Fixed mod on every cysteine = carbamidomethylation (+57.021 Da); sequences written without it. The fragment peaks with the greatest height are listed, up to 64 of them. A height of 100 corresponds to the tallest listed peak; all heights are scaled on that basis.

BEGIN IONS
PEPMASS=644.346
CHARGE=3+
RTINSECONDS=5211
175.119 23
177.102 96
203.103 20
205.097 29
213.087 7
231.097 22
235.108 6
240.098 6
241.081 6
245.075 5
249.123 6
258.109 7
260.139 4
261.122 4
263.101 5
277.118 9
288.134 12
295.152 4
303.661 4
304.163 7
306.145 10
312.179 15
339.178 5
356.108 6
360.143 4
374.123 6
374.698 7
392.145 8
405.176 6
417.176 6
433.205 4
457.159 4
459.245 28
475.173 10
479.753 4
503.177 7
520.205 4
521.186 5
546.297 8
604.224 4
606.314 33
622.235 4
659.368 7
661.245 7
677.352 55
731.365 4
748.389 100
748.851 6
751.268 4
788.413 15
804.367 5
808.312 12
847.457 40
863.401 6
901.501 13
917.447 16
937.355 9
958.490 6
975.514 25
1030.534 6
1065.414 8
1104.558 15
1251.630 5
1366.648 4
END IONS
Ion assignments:
y1	175.119
y2	304.163
y3	433.205
y4	546.297
y5	659.368
y7	901.501
b7	788.413
b8	917.447
b9	1030.534
Putative peptide: IAGRFENEILEILEER, probability 90%
Chemical formula: C85H139N23O28 | Explained intensity: 12% | From protein: GIY-YIG domain-containing protein (Esi_0462_0010, D7G234) | Location: 246-261 | Observed mass: 1930.016 Da
Likely co-fragmented peptide: GFTEEDFEQVAAFFHR/3 at m/z 643.96, with b2 205.097, b3 306.145, y2 312.179, y3 459.245, y4 606.314, y5 677.352, y6 748.389, y7 847.457, y8 975.514, y9 1104.558, y10 1251.630

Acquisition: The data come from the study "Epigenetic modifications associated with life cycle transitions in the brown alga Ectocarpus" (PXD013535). Species sampled: Ectocarpus siliculosus. The sample: strain: Ec32; material: histones from isolated nuclei; extract: acid-extracted histones, SDS-PAGE gel band, protease digest. The proteins underwent trypsin digestion. Setup: Q Exactive HF-X, HCD.